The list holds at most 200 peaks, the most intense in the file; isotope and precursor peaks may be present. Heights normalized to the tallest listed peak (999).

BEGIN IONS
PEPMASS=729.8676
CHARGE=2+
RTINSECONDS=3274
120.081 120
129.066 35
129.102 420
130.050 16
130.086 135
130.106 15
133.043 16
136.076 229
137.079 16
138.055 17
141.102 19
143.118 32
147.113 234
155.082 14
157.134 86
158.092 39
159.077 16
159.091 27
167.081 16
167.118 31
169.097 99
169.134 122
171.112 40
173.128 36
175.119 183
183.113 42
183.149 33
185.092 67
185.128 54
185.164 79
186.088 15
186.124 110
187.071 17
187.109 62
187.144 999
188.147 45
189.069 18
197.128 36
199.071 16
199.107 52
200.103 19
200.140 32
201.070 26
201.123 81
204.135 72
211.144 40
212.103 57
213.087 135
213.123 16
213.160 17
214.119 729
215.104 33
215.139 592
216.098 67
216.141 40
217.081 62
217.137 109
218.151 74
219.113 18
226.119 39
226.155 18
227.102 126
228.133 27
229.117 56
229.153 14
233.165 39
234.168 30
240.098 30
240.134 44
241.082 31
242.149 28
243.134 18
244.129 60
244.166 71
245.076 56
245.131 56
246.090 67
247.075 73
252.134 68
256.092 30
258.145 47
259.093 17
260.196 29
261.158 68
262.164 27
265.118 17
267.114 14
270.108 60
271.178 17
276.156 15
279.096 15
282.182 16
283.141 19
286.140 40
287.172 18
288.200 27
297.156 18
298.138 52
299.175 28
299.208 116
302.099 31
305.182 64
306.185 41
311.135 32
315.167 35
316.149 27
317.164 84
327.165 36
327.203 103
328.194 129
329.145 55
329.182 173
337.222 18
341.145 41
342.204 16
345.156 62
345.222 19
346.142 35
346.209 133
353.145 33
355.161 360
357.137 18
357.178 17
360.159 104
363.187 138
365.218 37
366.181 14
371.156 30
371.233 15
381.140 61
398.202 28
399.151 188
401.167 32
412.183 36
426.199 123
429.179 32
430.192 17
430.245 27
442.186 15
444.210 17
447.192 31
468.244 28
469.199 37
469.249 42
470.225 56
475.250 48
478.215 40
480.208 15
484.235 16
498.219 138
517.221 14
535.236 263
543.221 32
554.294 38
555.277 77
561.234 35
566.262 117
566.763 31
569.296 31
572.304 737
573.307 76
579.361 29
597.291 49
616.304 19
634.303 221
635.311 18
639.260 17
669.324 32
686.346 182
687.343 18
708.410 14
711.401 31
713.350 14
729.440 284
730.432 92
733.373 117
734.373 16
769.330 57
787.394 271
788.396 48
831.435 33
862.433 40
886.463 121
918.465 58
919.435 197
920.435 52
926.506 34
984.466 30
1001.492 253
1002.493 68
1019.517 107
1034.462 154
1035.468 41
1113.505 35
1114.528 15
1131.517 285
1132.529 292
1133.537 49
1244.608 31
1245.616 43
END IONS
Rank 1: GGVIMDVTNPEQAK - confident
Formula: C61H103N17O22S | Calculated monoisotopic mass: 1457.7184 Da | Source protein: Pyridoxal 5'-phosphate synthase subunit PdxS (pdxS, Q73QI7) | Species: Treponema denticola | Measured neutral mass: 1457.721 Da | Order not shown by the fragments: G1-V3
Assignments: [(129.102, "y1-18"), (130.086, "y1-17"), (130.106, "y1-18 iso1"), (147.113, "y1"), (186.124, "a3"), (200.140, "y2-18"), (201.123, "y2-17"), (214.119, "b3"), (218.151, "y2"), (297.156, "VTN-18 internal"), (298.138, "DVT-18 internal"), (299.208, "a4"), (311.135, "EQA-18 internal"), (315.167, "VTN internal"), (316.149, "DVT internal"), (327.203, "b4"), (329.145, "EQA internal"), (329.182, "y3-17"), (341.145, "NPE internal"), (346.142, "MDV internal"), (346.209, "y3"), (355.161, "PEQ internal"), (360.159, "IMD internal"), (426.199, "PEQA internal"), (430.192, "DVTN internal"), (447.192, "MDVT internal"), (475.250, "y4"), (554.294, "y5-18"), (555.277, "y5-17"), (572.304, "y5"), (573.307, "y5 iso1"), (669.324, "y6-17"), (686.346, "y6"), (787.394, "y7"), (788.396, "y7 iso1"), (886.463, "y8"), (1001.492, "y9"), (1002.493, "y9 iso1"), (1114.528, "y10-18"), (1132.529, "y10"), (1133.537, "y10 iso1"), (1245.616, "y11")]

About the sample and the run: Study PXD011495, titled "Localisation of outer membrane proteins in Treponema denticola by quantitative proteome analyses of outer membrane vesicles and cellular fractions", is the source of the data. The sample originates from Treponema denticola ATCC 35405. Sample conditions: strain: ATCC 35405. Proteins were proteolysed with trypsin. The data come from Q Exactive.